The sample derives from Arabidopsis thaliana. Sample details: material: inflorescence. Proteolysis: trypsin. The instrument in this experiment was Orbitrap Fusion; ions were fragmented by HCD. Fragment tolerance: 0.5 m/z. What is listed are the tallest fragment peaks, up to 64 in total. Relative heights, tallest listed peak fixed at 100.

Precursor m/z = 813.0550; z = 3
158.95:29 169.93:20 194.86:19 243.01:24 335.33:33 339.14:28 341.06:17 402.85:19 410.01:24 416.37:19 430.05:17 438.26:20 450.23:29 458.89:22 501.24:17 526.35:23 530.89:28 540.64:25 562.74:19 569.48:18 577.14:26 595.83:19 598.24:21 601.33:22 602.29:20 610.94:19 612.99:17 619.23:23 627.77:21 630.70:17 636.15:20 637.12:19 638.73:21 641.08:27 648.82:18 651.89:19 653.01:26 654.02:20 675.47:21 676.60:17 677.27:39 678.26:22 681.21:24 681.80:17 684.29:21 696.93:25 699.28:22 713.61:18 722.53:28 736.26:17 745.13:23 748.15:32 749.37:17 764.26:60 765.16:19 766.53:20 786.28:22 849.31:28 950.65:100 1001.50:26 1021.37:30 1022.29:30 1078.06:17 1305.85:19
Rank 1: NKGETAM(+15.99)TINGPWAWSNIDTSK
Posterior probability: 0.99
Mods: oxidation on M7; Theoretical neutral mass: 2436.1380 Da; Mass error: +2.1 ppm; Explained intensity: 35%; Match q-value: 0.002; From protein: Maltose/maltodextrin-binding periplasmic protein (malE, P0AEX9); Precursor neutral mass: 2436.143 Da
Peak labels: 158.95 Imm-W; 243.01 b2; 335.33 y3; 339.14 y6(2+); 450.23 y4; 601.33 b6; 653.01 y11(2+); 677.27 y6; 678.26 y6 13C; 681.21 y12(2+); 748.15 b7; 764.26 y7; 765.16 y7 13C; 849.31 b8; 950.65 y8; 1021.37 y9